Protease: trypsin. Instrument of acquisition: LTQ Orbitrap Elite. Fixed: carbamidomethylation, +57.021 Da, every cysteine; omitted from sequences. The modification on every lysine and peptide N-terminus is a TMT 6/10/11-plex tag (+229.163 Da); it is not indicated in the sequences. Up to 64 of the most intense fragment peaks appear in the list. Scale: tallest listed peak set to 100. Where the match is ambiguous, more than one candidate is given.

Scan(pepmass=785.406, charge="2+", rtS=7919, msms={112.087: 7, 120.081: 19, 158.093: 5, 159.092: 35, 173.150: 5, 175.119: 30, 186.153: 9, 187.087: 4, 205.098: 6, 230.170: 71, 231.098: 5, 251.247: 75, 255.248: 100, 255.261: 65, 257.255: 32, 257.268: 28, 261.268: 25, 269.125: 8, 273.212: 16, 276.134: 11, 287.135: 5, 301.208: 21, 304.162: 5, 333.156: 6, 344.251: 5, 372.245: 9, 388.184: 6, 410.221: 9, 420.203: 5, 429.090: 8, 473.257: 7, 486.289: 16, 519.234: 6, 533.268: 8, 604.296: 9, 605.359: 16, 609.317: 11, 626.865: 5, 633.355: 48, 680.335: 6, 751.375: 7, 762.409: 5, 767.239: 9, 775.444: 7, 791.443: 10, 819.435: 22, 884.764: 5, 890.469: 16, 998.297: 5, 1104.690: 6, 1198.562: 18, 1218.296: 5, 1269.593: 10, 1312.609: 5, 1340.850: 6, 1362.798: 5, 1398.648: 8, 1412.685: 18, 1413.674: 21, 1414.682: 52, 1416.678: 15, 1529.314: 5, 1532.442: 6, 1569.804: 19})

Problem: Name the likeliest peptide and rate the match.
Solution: AAGGFWAFGATER - 0.99

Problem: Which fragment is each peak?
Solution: tag ion 230.17 | b5 633.36 | imm(W) 159.09 | y1 175.12 | b6 819.44 | b1 301.21 | imm(F) 120.08 | prec 1569.80 | y11 1198.56 | a5 605.36 | b7 890.47 | a1 273.21 | b4 486.29 | internal AFG 276.13 | a6 791.44 | y12 1269.59 | b2 372.25 | y5 533.27 | imm(R-NH3) 112.09 | y7 751.38 | internal AGGF 333.16 | y6 680.34 | y3-NH3 388.18 | y2-NH3 287.14 | a2 344.25 | y2 304.16 | y1-NH3 158.09

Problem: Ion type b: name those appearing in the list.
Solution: b1, b2, b4, b5, b6 and b7.